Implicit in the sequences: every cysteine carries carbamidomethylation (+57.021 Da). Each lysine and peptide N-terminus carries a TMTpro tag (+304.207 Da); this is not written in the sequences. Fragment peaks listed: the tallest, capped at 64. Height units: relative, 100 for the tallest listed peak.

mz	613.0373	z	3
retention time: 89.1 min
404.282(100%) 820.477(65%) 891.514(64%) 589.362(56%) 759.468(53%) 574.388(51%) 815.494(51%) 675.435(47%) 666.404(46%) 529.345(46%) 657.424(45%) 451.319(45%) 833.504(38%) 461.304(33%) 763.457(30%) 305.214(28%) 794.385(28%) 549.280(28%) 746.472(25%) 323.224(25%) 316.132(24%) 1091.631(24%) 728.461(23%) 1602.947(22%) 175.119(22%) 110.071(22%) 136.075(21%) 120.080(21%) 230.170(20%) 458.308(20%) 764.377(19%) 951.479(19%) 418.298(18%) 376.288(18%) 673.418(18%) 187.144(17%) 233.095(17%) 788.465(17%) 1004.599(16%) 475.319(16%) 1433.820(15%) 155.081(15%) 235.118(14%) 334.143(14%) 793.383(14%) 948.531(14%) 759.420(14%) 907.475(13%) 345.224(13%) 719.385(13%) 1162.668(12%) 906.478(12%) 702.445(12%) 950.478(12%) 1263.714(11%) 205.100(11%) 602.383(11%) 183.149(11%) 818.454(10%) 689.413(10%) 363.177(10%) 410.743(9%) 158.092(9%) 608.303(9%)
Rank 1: VGLTASLAGPHAILGR
ID confidence: 99%
Mods: only the fixed ones | Calculated monoisotopic mass: 1836.0906 Da | Intensity explained: 58% | Bond coverage: 14 of 15 | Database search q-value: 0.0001 | Source protein: Extracellular superoxide dismutase [Cu-Zn] (Sod3, O09164) | Protein positions: 175-190 | Observed mass: 1836.090 Da
Explained peaks:
y1 +R 175.119
y3 +LG 345.224
y4 +I 458.308
y5 +A 529.345
y6 +H 666.404
y7 +P 763.457
y8 +G 820.477
y8²⁺ 410.743
y9 +A 891.514
y10 +L 1004.599
y11 +S 1091.631
y12 +A 1162.668
y13 +T 1263.714
y15 +GL 1433.820
b1 +V 404.282
b2 +G 461.304
b3 +L 574.388
b4 +T 675.435
b5 +A 746.472
b6 +S 833.504
y1-NH3 158.092
b4-H2O 657.424
b5-H2O 728.461
b6-H2O 815.494
a1 376.288
int(GP) 155.081
int(PH) 235.118
int(AGPH) 363.177
Imm-H 110.071
tag ion 305.214

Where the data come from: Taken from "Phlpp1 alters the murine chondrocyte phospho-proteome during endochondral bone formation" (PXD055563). The sample under study is from Mus musculus. enzyme=trypsin. Tandem mass spectra were obtained on Orbitrap Fusion Lumos.